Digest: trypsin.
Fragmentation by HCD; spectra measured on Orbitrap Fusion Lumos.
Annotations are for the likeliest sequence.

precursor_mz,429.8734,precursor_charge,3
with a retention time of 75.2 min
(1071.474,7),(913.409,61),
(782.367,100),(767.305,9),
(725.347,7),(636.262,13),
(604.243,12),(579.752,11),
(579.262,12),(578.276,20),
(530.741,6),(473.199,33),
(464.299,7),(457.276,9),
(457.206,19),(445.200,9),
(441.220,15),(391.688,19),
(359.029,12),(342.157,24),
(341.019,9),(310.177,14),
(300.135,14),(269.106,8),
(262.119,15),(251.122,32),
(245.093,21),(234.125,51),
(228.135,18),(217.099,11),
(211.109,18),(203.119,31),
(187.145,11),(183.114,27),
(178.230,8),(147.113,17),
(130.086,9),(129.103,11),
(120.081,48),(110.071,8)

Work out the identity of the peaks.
{"147.113": "y1", "310.177": "y2", "441.220": "y3", "578.276": "y4", "725.347": "y5", "782.367": "y6", "391.688": "y6++", "913.409": "y7", "457.206": "y7++", "530.741": "y8++", "228.135": "b2", "129.103": "y1-H2O", "130.086": "y1-NH3", "211.109": "b2-NH3", "234.125": "int NF-CO", "262.119": "int NF", "269.106": "int HM", "342.157": "int GFH", "473.199": "int MGFH", "110.071": "immonium H", "120.081": "immonium F"}

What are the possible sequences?
LNFMGFHMYK (prob. 0.99)

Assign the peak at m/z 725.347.
The peak at m/z 725.347 is y5: the last 5 residues (FHMYK), charge 1+.

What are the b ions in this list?
b2.